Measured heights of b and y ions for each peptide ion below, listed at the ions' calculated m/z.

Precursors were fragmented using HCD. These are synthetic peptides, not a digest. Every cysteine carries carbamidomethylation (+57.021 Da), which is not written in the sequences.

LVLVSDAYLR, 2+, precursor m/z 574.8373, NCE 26
	175.119	2 y1+
	213.160	94 b2+
	288.203	2 y2+
	326.244	43 b3+
	412.219	1 y7++
	425.312	9 b4+
	451.266	3 y3+
	468.761	14 y8++
	512.344	2 b5+
	518.295	2 y9++
	522.303	7 y4+
	637.330	12 y5+
	724.362	84 y6+
	823.431	52 y7+
	936.515	100 y8+
	1035.583	4 y9+

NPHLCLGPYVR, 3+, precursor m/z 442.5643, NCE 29
	175.119	12 y1+
	267.655	47 y4++
	274.187	11 y2+
	296.166	8 y5++
	311.642	11 b5++
	349.162	4 b3+
	437.251	37 y3+
	445.221	2 b8++
	462.246	7 b4+
	534.303	100 y4+
	557.795	4 y9++
	591.325	59 y5+
	622.277	33 b5+
	704.409	10 y6+
	735.361	2 b6+
	792.382	5 b7+
	864.440	3 y7+
	977.524	4 y8+

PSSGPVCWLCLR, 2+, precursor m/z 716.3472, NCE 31
	175.119	24 y1+
	185.092	30 b2+
	272.124	10 b3+
	288.203	8 y2+
	329.146	14 b4+
	426.198	1 b5+
	448.234	31 y3+
	454.217	4 y6++
	525.267	13 b6+
	552.278	35 y8++
	561.318	29 y4+
	580.789	22 y9++
	624.305	13 y10++
	667.821	16 y11++
	685.297	6 b7+
	747.397	53 y5+
	907.428	100 y6+
	984.461	4 b9+
	1006.496	22 y7+
	1103.549	70 y8+
	1160.570	55 y9+
	1247.602	68 y10+
	1334.634	62 y11+

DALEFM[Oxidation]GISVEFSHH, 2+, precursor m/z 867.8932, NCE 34
	156.077	86 y1+
	187.071	82 b2+
	293.136	44 y2+
	300.155	86 b3+
	380.168	42 y3+
	429.198	43 b4+
	527.236	47 y4+
	576.266	16 b5+
	653.798	2 y11++
	656.279	42 y5+
	723.302	2 b6+
	755.347	20 y6+
	780.323	6 b7+
	842.379	100 y7+
	955.463	18 y8+
	1012.485	76 y9+
	1159.520	20 y10+
	1306.589	16 y11+
	1435.631	6 y12+

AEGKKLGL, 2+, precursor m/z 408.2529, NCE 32
	132.102	21 y1+
	189.123	24 y2+
	201.087	50 b2+
	258.108	2 b3+
	302.207	4 y3+
	308.213	43 y6++
	372.734	20 y7++
	430.302	49 y4+
	514.298	5 b5+
	558.397	11 y5+
	615.419	100 y6+
	627.382	10 b6+
	684.404	4 b7+
	744.461	14 y7+

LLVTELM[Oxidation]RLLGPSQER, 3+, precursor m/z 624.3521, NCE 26
	227.175	36 b2+
	308.656	5 y5++
	326.244	6 b3+
	337.167	4 y6++
	486.781	11 b8++
	543.323	2 b9++
	601.819	5 y10++
	616.305	8 y5+
	658.361	13 y11++
	673.326	20 y6+
	722.882	16 y12++
	773.406	62 y13++
	786.410	6 y7+
	822.941	100 y14++
	879.483	11 y15++
	1085.639	1 b9+

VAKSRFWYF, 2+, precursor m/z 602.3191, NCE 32
	166.086	43 y1+
	171.113	21 b2+
	329.150	26 y2+
	438.248	9 b7++
	517.266	35 y7++
	519.780	22 b8++
	542.341	7 b5+
	552.785	31 y8++
	689.409	15 b6+
	818.398	11 y5+
	875.489	47 b7+
	905.430	100 y6+
	1033.525	63 y7+
	1038.552	16 b8+
	1104.562	42 y8+

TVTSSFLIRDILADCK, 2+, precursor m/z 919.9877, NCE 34
	147.113	20 y1+
	201.123	37 b2+
	302.171	7 b3+
	307.143	100 y2+
	422.170	22 y3+
	493.208	25 y4+
	606.292	14 y5+
	719.376	7 y6+
	725.890	2 y12++
	769.406	4 y13++
	819.930	19 y14++
	834.403	4 y7+
	869.464	2 y15++
	990.504	11 y8+
	1005.573	5 b9+
	1103.588	12 y9+
	1120.600	19 b10+
	1216.672	13 y10+
	1233.684	9 b11+
	1346.768	17 b12+
	1363.740	10 y11+
	1417.805	12 b13+
	1450.772	11 y12+
	1532.832	47 b14+
	1537.804	11 y13+
	1638.852	16 y14+

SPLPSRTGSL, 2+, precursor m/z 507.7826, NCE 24
	132.102	4 y1+
	185.092	16 b2+
	298.176	30 b3+
	359.198	9 y7++
	395.229	1 b4+
	415.740	22 y8++
	442.235	2 b9++
	464.267	7 y9++
	620.336	4 y6+
	717.389	100 y7+
	796.431	1 b8+
	830.473	15 y8+
	883.463	1 b9+

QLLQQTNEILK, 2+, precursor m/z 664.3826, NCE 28
	147.113	37 y1+
	242.150	100 b2+
	260.197	43 y2+
	355.234	57 b3+
	373.281	17 y3+
	483.293	10 b4+
	487.269	20 y8++
	502.324	10 y4+
	543.811	20 y9++
	600.353	3 y10++
	616.366	23 y5+
	717.414	63 y6+
	845.473	73 y7+
	973.531	60 y8+
	1086.615	73 y9+
	1199.699	3 y10+